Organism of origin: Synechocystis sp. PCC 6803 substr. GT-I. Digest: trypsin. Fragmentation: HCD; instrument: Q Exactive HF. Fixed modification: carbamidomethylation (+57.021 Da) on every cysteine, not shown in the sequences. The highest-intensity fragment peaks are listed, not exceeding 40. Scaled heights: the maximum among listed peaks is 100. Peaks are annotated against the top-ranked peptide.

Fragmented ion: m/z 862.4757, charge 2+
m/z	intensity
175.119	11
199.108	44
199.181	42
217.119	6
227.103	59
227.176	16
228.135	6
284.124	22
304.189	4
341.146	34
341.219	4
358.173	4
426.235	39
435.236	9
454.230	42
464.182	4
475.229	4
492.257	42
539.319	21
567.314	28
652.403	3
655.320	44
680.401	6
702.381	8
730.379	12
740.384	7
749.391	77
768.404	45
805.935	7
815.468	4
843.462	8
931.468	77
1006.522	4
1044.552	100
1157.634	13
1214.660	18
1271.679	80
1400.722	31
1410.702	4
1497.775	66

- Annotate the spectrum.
  - 175.119: y1
- 435.236: y3
- 492.257: y4
- 655.320: y5
- 768.404: y6
- 931.468: y7
- 1044.552: y8
- 1157.634: y9
- 1214.660: y10
- 1271.679: y11
- 1400.722: y12
- 1497.775: y13
- 749.391: y13^2
- 805.935: y14^2
- 227.176: b2
- 567.314: b6
- 680.401: b7
- 475.229: y4-NH3
- 740.384: y13-H2O^2
- 199.181: a2
- 539.319: a6
- 652.403: a7
- 199.108: PE-CO internal
- 227.103: PE internal
- 228.135: GGI internal
- 284.124: PEG internal
- 341.146: PEGG internal
- 341.219: GGIL internal
- 454.230: PEGGI internal

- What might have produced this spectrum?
  ILPEGGILYLYGPYR
Confidence: near certain, 99%

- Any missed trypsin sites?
  None present.